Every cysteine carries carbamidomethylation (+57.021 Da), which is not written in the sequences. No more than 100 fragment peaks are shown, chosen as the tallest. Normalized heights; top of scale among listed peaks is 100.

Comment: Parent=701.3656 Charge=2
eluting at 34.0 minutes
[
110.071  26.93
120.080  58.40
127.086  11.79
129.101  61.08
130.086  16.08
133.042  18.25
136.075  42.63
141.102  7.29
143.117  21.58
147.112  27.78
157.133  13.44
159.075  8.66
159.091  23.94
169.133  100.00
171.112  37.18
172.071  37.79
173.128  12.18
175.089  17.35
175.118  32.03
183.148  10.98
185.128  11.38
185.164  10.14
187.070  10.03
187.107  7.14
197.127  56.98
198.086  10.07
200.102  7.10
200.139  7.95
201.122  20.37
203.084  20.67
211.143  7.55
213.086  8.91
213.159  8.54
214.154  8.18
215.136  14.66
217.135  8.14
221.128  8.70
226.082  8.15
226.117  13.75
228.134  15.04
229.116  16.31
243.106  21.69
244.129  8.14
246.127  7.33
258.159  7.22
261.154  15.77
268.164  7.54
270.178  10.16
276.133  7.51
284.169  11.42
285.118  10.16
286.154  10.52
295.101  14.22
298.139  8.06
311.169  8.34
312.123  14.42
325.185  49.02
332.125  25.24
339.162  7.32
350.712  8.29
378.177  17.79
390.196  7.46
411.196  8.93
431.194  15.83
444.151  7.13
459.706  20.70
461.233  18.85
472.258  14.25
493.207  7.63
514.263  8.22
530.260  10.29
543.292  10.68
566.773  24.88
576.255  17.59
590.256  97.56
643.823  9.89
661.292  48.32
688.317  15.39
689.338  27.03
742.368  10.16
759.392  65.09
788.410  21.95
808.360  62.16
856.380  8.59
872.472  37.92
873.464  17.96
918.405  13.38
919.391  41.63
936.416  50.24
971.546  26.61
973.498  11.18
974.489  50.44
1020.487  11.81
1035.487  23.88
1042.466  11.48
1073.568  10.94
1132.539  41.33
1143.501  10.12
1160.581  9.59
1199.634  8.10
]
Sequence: LGVPVQFAPDCAK
Confidence in the match: 99%
Mods: only the fixed ones
Bonds covered: 10 of 12
Stretches of unproven order: L1-G2, C11-A12
Fragment assignments: 120.080 immonium F, 129.101 y1-H2O, 130.086 y1-NH3, 133.042 immonium C(cam), 143.117 a2, 147.112 y1, 171.112 b2, 200.139 y2-H2O, 201.122 y2-NH3, 270.178 b3, 325.185 int PVQ, 378.177 y3, 444.151 int APDC, 459.706 y8-H2O^2+, 493.207 y4, 543.292 int PVQFA, 566.773 y10^2+, 590.256 y5, 661.292 y6, 808.360 y7, 918.405 y8-H2O, 919.391 y8-NH3, 936.416 y8, 1035.487 y9, 1132.539 y10
Probably co-isolated: GNASVWVIDAENK, charge 2, m/z 701.85; its peaks: 172.071 b2, 243.106 b3, 261.154 y2, 390.196 y3, 461.233 y4, 576.255 y5, 689.338 y6, 788.410 y7, 974.489 y8, 1160.581 y10

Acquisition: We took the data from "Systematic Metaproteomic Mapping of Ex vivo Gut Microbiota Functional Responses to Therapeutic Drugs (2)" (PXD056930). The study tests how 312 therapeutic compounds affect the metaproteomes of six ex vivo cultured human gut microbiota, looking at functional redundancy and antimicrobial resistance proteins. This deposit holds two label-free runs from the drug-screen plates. Protein digestion was performed with trypsin. Acquisition: HCD on Orbitrap Exploris 480.